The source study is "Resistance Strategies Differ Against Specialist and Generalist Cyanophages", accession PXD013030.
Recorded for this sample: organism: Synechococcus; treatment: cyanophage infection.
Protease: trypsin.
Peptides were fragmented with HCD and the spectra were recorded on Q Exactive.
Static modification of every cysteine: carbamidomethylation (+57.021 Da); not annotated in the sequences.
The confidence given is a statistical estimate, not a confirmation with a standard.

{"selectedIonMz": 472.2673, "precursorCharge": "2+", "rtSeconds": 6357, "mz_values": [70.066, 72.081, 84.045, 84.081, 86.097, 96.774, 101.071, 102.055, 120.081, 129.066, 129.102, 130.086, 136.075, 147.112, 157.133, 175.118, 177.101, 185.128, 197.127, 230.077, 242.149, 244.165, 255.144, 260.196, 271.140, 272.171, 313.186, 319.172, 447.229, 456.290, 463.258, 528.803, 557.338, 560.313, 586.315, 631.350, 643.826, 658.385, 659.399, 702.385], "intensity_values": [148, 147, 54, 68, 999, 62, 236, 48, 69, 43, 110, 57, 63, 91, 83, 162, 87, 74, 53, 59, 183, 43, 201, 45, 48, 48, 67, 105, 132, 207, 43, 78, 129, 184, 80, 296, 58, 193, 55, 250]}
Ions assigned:
86.097,imm(L/I)
631.350,y6
702.385,y7
101.071,a2
560.313,y5
242.149,b3
175.118,y1
447.229,y4
319.172,y3
157.133,int(AL-CO)
185.128,int(AL)
313.186,b4
84.045,imm(Q-NH3)
463.258,prec-H2O^2
129.066,b2
Peptide call: GALAALQGSR (99%)
Molecular formula: C39H70N14O13
Theoretical neutral mass: 942.5247 Da
Error: -4.9 ppm
Bond coverage: 7 of 9
Observed mass: 942.520 Da
Stretches of unproven order: G1-A2, G8-S9